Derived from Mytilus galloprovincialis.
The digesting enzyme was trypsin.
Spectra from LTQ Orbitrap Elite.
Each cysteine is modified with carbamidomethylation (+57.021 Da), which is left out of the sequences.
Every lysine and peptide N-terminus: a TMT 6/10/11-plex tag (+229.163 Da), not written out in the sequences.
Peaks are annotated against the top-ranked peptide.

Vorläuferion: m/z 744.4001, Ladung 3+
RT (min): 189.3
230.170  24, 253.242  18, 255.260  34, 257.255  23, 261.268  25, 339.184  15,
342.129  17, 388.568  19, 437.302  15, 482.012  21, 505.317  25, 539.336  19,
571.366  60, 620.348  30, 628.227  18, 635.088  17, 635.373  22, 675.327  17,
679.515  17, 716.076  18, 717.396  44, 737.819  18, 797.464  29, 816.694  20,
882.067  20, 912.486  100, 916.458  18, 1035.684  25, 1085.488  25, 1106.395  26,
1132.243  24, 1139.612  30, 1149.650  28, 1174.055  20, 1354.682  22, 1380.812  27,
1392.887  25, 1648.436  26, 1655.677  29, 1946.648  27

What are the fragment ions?
y2 +EK (505.317); y3 +D (620.348); y4 +P (717.396); b3 +LLD (571.366); b5 +PE (797.464); b6 +D (912.486); b8 +IN (1139.612); internal DPE (342.129); intact tag (230.170)

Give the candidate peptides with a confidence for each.
* LLDPEDINVEFPDEK (prob. 99%)

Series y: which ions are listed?
y2, y3 and y4.

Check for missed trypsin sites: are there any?
None present.

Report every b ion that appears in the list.
b3, b5, b6 and b8.